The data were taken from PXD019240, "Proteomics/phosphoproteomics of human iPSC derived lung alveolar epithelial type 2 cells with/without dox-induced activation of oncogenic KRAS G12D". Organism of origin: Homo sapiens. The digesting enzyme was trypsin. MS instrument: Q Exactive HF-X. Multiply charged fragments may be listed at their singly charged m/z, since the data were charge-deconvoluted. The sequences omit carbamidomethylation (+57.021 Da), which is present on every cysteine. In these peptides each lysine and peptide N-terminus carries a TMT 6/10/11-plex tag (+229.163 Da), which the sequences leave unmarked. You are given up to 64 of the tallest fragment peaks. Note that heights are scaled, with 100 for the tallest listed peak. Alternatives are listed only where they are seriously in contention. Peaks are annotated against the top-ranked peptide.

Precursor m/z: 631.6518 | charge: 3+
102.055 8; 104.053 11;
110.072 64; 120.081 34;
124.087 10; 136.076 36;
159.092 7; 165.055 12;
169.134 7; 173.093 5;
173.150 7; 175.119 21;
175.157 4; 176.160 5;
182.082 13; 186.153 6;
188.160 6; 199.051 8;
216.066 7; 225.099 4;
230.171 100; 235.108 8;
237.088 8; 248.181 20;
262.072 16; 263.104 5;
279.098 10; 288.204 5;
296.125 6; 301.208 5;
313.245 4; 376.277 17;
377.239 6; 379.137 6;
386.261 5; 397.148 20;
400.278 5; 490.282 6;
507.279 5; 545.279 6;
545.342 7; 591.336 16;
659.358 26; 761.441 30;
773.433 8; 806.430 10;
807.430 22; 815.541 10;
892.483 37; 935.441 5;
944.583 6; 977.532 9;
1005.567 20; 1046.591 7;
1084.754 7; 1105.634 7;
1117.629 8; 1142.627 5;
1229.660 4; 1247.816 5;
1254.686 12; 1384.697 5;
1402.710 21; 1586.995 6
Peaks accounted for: 182.082 [y1] | 296.125 [y2] | 377.239 [b1] | 591.336 [b3] | 761.441 [b5] | 892.483 [b6] | 1005.567 [b7] | 1142.627 [b8] | 1229.660 [b9] | 279.098 [y2-17] | 397.148 [internal HSGD] | 104.053 [Imm-M] | 110.072 [Imm-H] | 120.081 [Imm-F] | 136.076 [Imm-Y] | 230.171 [cleaved tag]
Peptide call: FVDGLMIHSGDPVNY, probability 99%
Mods: only the fixed ones | Formula: C83[13C]4H130N19[15N]O25S | Calculated monoisotopic mass: 1891.9341 Da | Precursor error: -0.3 ppm | Explained intensity: 49% | Measured neutral mass: 1891.934 Da | Order not shown by the fragments: V2-D3, G4-L5, G10-V13